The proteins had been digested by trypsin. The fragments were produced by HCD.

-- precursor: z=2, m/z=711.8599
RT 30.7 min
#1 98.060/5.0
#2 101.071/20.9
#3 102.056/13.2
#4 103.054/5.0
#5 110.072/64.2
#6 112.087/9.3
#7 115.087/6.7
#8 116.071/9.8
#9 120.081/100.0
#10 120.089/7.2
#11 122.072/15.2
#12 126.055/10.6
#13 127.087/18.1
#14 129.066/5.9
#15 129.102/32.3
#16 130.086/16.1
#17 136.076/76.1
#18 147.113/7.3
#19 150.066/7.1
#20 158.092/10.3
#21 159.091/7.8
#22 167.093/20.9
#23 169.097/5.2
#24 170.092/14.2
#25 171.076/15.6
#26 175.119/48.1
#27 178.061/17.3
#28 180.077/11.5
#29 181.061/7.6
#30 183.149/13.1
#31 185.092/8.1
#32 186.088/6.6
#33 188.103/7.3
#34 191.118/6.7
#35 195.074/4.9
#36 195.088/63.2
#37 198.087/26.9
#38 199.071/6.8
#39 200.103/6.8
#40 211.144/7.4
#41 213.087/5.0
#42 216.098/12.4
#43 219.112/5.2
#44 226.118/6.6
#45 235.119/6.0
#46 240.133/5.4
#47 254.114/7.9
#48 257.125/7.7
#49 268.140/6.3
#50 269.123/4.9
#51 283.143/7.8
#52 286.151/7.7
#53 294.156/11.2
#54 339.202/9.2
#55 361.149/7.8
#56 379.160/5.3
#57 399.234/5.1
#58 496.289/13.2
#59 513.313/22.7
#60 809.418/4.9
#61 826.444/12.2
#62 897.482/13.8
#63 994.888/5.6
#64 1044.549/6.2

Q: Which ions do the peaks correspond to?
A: 175.119 (y1 +R) | 513.313 (y4 +PLQ) | 826.444 (y7 +NAQ) | 897.482 (y8 +A) | 1044.549 (y9 +F) | 216.098 (b2 +QS) | 379.160 (b3 +Y) | 158.092 (y1-NH3) | 286.151 (y2-NH3) | 399.234 (y3-NH3) | 496.289 (y4-NH3) | 809.418 (y7-NH3) | 198.087 (b2-H2O) | 199.071 (b2-NH3) | 361.149 (b3-H2O) | 101.071 (a1) | 188.103 (a2) | 183.149 (internal-PL-CO) | 186.088 (internal-AN) | 191.118 (internal-FA-CO) | 200.103 (internal-AQ) | 211.144 (internal-PL) | 219.112 (internal-FA) | 226.118 (internal-QP) | 257.125 (internal-ANA) | 339.202 (internal-QPL) | 112.087 (Imm-R-NH3) | 120.081 (Imm-F) | 136.076 (Imm-Y)

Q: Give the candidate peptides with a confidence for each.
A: QSYFANAQPLQR [99%]

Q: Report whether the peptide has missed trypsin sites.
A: None.

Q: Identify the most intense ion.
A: The peak at m/z 120.081 is Imm-F: the immonium ion of phenylalanine.